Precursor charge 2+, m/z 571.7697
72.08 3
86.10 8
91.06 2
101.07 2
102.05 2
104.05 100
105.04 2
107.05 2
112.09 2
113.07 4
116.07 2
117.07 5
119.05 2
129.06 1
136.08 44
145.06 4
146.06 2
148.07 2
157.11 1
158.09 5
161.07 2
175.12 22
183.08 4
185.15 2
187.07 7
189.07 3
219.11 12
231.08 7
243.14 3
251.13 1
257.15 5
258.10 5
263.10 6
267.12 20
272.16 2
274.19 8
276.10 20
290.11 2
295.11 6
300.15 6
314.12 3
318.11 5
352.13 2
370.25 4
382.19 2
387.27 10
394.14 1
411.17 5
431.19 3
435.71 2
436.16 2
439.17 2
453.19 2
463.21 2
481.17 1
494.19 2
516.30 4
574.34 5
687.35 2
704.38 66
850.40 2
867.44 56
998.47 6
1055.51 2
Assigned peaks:
175.12,y1
274.19,y2
387.27,y3
516.30,y4
704.38,y6
867.44,y7
998.47,y8
1055.51,y9
145.06,b2
276.10,b3
439.17,b4
157.11,y1-18
158.09,y1-17
370.25,y3-17
687.35,y6-17
850.40,y7-17
117.07,a2
411.17,a4
161.07,int(GM-28)
187.07,int(GE)
189.07,int(GM)
267.12,int(MY-28)
295.11,int(MY)
300.15,int(GEL)
318.11,int(MGE)
352.13,int(GMY)
431.19,int(MGEL)
481.17,int(YMGE)
72.08,immonium V
86.10,immonium L/I
102.05,immonium E
104.05,immonium M
112.09,immonium R-17
136.08,immonium Y
Proposed peptides:
* SGMYMGELVR: 99%
Elemental formula: C48H79N13O15S2
Calculated mass: 1141.5260 Da
Bond coverage: 8 of 9
Species: Apis mellifera

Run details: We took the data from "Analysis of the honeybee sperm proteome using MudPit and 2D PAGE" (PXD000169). The sample originates from Apis mellifera. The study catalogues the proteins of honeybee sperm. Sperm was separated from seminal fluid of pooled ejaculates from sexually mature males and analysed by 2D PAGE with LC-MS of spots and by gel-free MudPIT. Conditions of this sample: material: sperm; time: adult male, 2-3 weeks after emergence; method: MudPIT, strong cation exchange then C18, Agilent QTOF. Digestion was done with trypsin.